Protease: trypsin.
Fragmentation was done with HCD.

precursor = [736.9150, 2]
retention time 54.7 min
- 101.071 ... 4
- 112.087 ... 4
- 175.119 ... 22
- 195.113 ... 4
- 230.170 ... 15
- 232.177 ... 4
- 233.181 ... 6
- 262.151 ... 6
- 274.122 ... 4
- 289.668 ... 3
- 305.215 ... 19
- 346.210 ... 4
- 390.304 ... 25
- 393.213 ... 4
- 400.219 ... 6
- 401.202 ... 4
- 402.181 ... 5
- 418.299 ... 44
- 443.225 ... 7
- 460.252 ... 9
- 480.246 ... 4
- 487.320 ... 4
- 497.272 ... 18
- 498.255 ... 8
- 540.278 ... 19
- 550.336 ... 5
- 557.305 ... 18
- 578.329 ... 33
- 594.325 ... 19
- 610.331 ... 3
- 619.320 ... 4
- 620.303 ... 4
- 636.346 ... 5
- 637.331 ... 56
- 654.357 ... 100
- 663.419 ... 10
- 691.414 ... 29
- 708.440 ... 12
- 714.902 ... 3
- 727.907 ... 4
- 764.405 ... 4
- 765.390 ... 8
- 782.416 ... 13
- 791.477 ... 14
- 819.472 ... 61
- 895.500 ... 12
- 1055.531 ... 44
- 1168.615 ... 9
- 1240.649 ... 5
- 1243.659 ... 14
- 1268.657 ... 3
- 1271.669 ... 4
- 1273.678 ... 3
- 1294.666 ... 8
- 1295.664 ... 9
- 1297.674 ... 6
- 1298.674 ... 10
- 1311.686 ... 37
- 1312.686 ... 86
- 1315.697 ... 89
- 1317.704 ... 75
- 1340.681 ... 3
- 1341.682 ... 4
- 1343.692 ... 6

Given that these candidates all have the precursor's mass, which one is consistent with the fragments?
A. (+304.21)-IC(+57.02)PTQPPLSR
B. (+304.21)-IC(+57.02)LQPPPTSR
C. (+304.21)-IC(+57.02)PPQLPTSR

B, (+304.21)-IC(+57.02)LQPPPTSR.

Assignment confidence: secure
Interpreted peaks: 101.071 (imm Q), 112.087 (imm R-NH3), 175.119 (y1), 195.113 (internal-PP), 262.151 (y2), 274.122 (internal-C(+57.02)L), 305.215 (cleaved tag), 390.304 (a1), 393.213 (internal-PPPT), 402.181 (internal-C(+57.02)LQ), 418.299 (b1), 443.225 (y4-NH3), 460.252 (y4), 480.246 (internal-PPPTS), 540.278 (y5-NH3), 550.336 (a2), 557.305 (y5), 578.329 (b2), 636.346 (y6-H2O), 637.331 (y6-NH3), 654.357 (y6), 663.419 (a3), 691.414 (b3), 727.907 (precursor-H2O++), 764.405 (y7-H2O), 765.390 (y7-NH3), 782.416 (y7), 791.477 (a4), 819.472 (b4), 895.500 (y8), 1055.531 (y9)